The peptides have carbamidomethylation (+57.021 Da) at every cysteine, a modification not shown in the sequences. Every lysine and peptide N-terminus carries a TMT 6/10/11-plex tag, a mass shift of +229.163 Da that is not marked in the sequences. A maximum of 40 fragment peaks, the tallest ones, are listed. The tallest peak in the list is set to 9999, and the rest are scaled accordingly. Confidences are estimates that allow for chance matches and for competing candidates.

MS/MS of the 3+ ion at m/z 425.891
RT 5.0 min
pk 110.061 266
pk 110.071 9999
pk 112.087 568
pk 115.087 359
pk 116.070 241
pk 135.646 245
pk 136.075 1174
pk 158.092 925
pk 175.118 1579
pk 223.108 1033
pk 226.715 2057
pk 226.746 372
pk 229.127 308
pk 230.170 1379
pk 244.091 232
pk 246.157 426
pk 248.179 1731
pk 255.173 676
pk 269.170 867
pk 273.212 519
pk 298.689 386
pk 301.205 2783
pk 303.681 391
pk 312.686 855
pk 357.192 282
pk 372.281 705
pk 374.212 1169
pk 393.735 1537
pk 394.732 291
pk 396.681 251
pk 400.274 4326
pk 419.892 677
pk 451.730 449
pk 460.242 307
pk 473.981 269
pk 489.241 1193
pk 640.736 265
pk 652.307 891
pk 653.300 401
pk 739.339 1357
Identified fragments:
175.118 → y1 +R
246.157 → y2 +A
374.212 → y3 +Q
489.241 → y4 +D
652.307 → y5 +Y
739.339 → y6 +S
301.205 → b1 +A
400.274 → b2 +V
269.170 → b3^2 +H
312.686 → b4^2 +S
451.730 → b6^2 +YD
158.092 → y1-NH3
229.127 → y2-NH3
357.192 → y3-NH3
303.681 → b4-H2O^2
273.212 → a1
372.281 → a2
419.892 → prec-H2O^3
244.091 → internal DQ
110.071 → imm H
112.087 → imm R-NH3
136.075 → imm Y
230.170 → intact tag
653.300 → y5 13C
Rank 1: AVHSYDQAR 0.99
Formula: C52[13C]4H87N16[15N]O17 | Theoretical neutral mass: 1274.6570 Da | Intensity explained: 76% | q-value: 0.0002

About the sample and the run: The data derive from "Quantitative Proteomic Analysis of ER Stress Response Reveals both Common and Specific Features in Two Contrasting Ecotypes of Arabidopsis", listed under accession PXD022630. Taxonomy: Arabidopsis thaliana. Experimental condition: material: whole seedlings. Cleaved with trypsin. The instrument in this experiment was Q Exactive; ions were fragmented by HCD.